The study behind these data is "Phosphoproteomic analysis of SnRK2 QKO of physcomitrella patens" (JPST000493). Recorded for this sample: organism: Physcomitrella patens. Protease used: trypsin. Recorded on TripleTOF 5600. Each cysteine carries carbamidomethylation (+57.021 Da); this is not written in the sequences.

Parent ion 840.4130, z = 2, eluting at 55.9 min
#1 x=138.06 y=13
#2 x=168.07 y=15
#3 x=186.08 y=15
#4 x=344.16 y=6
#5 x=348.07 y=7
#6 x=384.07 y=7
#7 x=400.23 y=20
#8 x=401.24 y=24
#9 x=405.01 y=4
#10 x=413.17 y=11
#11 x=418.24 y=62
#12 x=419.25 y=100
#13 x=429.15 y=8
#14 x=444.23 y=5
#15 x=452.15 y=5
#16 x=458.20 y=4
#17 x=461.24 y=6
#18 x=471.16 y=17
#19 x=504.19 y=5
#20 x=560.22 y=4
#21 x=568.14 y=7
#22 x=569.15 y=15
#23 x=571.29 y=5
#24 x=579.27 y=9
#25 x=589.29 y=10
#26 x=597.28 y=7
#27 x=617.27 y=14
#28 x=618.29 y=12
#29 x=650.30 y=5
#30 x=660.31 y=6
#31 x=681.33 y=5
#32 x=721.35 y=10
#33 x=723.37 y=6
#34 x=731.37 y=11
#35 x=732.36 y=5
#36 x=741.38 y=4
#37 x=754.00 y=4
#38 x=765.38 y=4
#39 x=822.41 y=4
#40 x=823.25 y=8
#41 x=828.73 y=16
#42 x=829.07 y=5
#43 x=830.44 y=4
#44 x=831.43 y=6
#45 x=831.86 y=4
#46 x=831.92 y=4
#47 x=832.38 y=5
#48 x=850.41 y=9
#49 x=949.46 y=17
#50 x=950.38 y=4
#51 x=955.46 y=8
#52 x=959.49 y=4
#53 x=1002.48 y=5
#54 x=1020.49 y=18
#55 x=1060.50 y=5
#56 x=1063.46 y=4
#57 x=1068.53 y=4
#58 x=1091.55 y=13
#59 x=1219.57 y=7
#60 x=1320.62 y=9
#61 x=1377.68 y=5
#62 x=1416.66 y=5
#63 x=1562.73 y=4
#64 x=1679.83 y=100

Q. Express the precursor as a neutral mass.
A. 1678.811 Da; that is (m/z − 1.00728) times 2.

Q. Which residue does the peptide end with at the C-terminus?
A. V, valine.

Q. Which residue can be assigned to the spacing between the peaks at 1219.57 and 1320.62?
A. With a residue mass of 101.05, threonine (T) matches the gap of 101.05.

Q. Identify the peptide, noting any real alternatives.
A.
  KSTDFAAEVAAQTGGQV (prob. 99%)

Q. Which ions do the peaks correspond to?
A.
344.16  int. QTGG
461.24  y5
571.29  y6-18
579.27  b5
589.29  y6
650.30  b6
721.35  b7
731.37  y8
830.44  y9
832.38  b8-18
850.41  b8
949.46  b9
959.49  y10
1002.48  b10-18
1020.49  b10
1091.55  b11
1219.57  b12
1320.62  b13
1377.68  b14
1416.66  b15-18
1562.73  b16

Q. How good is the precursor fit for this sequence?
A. Error in ppm: -2.8 (calculated m/z 840.4154).